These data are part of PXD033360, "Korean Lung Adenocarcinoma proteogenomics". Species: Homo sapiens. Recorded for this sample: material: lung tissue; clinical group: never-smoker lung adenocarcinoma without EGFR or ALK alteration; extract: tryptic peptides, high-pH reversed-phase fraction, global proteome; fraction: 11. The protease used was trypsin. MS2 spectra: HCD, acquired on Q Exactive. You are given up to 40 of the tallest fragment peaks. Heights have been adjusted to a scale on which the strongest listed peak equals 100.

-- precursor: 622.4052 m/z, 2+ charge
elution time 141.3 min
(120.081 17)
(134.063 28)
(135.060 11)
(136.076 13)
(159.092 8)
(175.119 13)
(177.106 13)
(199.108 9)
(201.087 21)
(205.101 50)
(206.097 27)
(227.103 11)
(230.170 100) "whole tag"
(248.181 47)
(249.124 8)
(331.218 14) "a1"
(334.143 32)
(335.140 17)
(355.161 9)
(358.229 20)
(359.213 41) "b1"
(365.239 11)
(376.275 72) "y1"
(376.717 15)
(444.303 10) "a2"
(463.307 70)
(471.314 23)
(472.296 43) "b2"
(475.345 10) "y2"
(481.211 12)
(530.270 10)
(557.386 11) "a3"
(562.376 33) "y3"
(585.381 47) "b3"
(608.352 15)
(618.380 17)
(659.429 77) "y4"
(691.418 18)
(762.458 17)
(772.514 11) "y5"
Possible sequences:
1. [TMT6plex]-ELLPSVK[TMT6plex], probability 0.50
2. [TMT6plex]-ELIPSVK[TMT6plex], probability 0.50
Measured neutral mass: 1242.796 Da